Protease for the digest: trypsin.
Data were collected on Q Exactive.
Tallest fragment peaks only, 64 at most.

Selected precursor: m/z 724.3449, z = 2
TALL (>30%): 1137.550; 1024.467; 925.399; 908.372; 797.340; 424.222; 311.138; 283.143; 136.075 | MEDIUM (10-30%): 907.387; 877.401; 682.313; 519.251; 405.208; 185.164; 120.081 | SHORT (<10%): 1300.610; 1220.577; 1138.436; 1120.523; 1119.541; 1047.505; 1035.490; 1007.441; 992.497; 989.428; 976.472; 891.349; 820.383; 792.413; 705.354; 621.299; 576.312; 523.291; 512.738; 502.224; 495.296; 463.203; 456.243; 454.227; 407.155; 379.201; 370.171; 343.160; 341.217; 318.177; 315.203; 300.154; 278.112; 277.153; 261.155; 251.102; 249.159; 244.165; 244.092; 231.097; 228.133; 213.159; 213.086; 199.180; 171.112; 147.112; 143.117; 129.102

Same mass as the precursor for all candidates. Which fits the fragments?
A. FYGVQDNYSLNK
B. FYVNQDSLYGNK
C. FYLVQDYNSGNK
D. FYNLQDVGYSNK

Choice C, FYLVQDYNSGNK.

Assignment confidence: 0.99
Interpreted peaks:
283.14 a2
311.14 b2
1024.47 y9
925.40 y8
1137.55 y10
424.22 b3
136.08 immonium Y
908.37 y8-NH3
797.34 y7
120.08 immonium F
682.31 y6
405.21 y4
907.39 y8-H2O
519.25 y5
185.16 internal LV-CO
249.16 internal YL-CO
277.15 internal YL
129.10 y1-H2O
318.18 y3
495.30 a4
341.22 internal LVQ
213.16 internal LV
1120.52 y10-NH3
502.22 y5-NH3
1300.61 y11
244.09 internal QD
147.11 y1
1007.44 y9-NH3
261.16 y2
228.13 internal VQ
407.16 internal QDY
343.16 internal VQD
523.29 b4
512.74 y9(2+)
456.24 internal LVQD
463.20 y8(2+)
1119.54 y10-H2O
278.11 internal YN